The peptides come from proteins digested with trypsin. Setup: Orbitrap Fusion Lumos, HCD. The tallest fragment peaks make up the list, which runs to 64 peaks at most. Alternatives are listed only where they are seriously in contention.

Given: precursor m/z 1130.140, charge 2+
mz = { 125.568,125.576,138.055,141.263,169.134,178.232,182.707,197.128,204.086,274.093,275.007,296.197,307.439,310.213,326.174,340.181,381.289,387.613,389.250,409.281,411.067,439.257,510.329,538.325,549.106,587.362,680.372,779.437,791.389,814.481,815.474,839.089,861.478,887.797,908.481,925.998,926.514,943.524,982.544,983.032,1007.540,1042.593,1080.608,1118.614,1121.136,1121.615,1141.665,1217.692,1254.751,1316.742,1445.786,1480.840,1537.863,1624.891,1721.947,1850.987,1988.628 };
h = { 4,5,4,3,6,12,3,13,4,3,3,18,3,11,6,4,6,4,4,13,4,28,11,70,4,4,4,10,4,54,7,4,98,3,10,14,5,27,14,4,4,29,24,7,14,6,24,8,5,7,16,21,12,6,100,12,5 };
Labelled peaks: y3 (389.250), y8 (814.481), y9 (943.524), y10 (1042.593), y11 (1141.665), y12 (1254.751), y14 (1480.840), y15 (1537.863), y16 (1624.891), y17 (1721.947), y17 2+ (861.478), y18 (1850.987), y18 2+ (925.998), y19 2+ (982.544), y21 2+ (1080.608), b2 (197.128), b3 (296.197), b4 (409.281), b5 (538.325), b8 (779.437), b11 (1118.614), b12 (1217.692), b13 (1316.742), b14 (1445.786), a2 (169.134), a4 (381.289), a5 (510.329), precursor-H2O 2+ (1121.136), precursor-NH3 2+ (1121.615), int PVI (310.213), int VEP (326.174), int PVIE (439.257)
Assignment: VPVIEPSGPELVVEPGTAVTLR
Certainty: confident, 99%
Mods: none
Formula: C102H171N25O32
Calculated mass: 2258.2522 Da
Backbone bonds with an ion: 14 of 21
Termini: one end was not made by the enzyme